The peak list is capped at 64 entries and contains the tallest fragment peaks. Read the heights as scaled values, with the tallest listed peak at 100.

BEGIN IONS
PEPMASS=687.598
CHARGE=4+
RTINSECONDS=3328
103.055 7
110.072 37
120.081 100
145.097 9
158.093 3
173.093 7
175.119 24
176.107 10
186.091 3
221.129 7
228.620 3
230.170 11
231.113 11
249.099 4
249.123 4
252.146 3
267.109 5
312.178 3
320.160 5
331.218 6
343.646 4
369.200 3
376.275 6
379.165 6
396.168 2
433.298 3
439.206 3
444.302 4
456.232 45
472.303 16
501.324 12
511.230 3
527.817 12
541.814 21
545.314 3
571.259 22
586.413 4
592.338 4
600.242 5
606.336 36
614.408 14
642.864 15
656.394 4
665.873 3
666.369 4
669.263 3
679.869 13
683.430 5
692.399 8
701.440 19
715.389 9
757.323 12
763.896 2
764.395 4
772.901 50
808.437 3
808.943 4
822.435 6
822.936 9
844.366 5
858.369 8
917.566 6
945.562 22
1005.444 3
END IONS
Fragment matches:
175.119	y1
312.178	y2
369.200	y3
456.232	y4
228.620	y4^2
571.259	y5
343.646	y6^2
757.323	y7
379.165	y7^2
858.369	y8
1005.444	y9
331.218	b1
444.302	b2
501.324	b3
614.408	b4
701.440	b5
945.562	b7
541.814	b8^2
606.336	b9^2
679.869	b10^2
715.389	b11^2
772.901	b12^2
822.435	b13^2
158.093	y1-NH3
439.206	y4-NH3
669.263	y6-NH3
683.430	b5-H2O
763.896	b12-H2O^2
586.413	a4
917.566	a7
145.097	internal TA-CO
173.093	internal TA
221.129	internal FT-CO
231.113	internal FT-H2O
249.099	internal HE-H2O
249.123	internal FT
267.109	internal HE
320.160	internal FTA
511.230	internal PFHE
110.072	imm(H)
120.081	imm(F)
230.170	cleaved tag
764.395	b12-H2O^2 iso1
822.936	b13^2 iso1
Likeliest peptide: [TMT6plex]-TLGISPFHEFADVVFTAN[Deamidated]DSGHR
Estimated confidence: secure
Runners-up: none close
Mods: a TMT 6/10/11-plex tag on the N-terminus and deamidation on N18
Calculated monoisotopic mass: 2746.3554 Da
Bond coverage: 21 of 22
Protein's organism: Mus musculus
Order not shown by the fragments: P6-F7

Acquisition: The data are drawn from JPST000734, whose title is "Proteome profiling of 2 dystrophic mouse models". Biological source: Mus musculus. The sample: strain: C57BL/6 background; material: tibialis anterior muscle; health: mixed: healthy and Duchenne muscular dystrophy models; time: 80 weeks of age; multiplexed genotypes: wild type, mdx, mdx52 (3 mice each); fraction: IEF fraction 48. The digestion used trypsin. Recorded with HCD fragmentation (instrument: Q Exactive).